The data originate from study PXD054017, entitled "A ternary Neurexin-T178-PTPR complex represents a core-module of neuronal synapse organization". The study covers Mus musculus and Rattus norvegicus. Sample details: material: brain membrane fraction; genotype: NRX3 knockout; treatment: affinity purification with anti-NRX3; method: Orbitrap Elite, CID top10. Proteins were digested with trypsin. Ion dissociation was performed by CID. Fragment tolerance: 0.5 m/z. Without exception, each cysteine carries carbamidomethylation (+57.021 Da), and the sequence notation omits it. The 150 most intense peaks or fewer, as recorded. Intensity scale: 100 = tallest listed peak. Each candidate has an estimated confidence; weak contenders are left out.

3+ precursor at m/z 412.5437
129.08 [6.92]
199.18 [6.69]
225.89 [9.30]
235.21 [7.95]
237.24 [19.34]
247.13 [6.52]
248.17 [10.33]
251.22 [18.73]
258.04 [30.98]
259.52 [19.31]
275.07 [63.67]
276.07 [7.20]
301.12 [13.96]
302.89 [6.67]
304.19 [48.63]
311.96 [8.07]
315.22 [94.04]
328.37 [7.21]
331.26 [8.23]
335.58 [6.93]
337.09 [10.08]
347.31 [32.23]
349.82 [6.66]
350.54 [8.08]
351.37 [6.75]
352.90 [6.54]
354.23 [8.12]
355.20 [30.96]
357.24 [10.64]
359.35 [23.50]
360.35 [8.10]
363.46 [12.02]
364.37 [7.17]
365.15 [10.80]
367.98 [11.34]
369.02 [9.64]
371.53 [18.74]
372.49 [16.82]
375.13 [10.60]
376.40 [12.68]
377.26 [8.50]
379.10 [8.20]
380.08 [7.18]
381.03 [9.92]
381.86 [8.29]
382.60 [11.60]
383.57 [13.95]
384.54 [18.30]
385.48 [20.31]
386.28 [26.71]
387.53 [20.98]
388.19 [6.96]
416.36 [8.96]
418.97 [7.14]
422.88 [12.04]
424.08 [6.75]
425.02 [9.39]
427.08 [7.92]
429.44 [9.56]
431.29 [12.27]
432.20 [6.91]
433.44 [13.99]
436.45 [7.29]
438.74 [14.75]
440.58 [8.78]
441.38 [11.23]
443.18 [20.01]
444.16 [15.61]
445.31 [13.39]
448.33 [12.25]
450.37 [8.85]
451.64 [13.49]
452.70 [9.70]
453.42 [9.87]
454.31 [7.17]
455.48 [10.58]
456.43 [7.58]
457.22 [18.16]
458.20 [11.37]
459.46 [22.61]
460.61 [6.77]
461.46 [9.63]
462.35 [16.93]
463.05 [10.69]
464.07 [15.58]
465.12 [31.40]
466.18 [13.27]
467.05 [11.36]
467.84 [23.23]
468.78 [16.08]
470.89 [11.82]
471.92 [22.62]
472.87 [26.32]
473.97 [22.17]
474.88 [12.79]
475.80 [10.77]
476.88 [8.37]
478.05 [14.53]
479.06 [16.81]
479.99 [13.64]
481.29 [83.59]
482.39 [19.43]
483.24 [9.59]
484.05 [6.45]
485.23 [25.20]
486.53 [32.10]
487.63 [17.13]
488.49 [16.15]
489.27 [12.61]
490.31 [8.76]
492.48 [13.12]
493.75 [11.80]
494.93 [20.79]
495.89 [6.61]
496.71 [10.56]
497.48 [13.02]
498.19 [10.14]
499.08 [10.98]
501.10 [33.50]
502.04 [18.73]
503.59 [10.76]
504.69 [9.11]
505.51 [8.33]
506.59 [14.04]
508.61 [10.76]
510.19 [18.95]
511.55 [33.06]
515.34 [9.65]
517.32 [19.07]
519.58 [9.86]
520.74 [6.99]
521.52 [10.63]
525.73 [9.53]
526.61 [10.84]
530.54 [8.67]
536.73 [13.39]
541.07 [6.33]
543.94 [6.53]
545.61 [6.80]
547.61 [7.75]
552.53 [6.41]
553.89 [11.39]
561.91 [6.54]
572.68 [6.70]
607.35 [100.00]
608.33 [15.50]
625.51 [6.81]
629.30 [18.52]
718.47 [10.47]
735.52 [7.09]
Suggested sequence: HHPEQPYVTK (0.99)
Formula: C56H82N16O16 | Precursor error: -0.2 ppm | Explained intensity: 25% | Bonds covered: 6 of 9
Peak labels: 247.13: a2, 248.17: y2, 275.07: b2, 304.19: y5^2+, 315.22: b5^2+, 347.31: y3, 481.29: y8^2+, 494.93: b8^2+, 501.10: b4, 510.19: y4, 607.35: y5, 608.33: y5 iso1, 629.30: b5, 735.52: y6